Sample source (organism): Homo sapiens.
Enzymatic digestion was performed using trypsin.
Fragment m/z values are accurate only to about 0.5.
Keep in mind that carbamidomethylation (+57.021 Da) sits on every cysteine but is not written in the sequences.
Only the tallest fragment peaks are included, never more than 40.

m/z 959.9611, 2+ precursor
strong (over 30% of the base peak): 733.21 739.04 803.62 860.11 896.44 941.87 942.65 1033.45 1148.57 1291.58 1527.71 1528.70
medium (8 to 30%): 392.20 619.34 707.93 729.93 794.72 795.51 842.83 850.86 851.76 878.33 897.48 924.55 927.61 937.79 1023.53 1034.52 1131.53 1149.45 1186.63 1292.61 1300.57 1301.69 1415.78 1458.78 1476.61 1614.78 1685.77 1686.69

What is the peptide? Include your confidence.
SLLEGQE(me)DHYNNLSASK
Match probability: 0.90
Other possibilities: n/a

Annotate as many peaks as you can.
392.20: y4
619.34: y6
707.93: b12²⁺
729.93: y13-H2O²⁺
733.21: y7
739.04: y13²⁺
803.62: y14²⁺
850.86: y15-H2O²⁺
860.11: y15²⁺
896.44: y8
897.48: y8 M+1
1023.53: b9
1033.45: y9
1034.52: y9 M+1
1131.53: y10-NH3
1148.57: y10
1149.45: y10 M+1
1186.63: b10
1291.58: y11
1292.61: y11 M+1
1300.57: b11
1301.69: b11 M+1
1476.61: y13
1527.71: b13
1528.70: b13 M+1
1614.78: b14
1685.77: b15
1686.69: b15 M+1

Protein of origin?
Keratin, type I cytoskeletal 19 (KRT19, P08727), residues 382 to 398.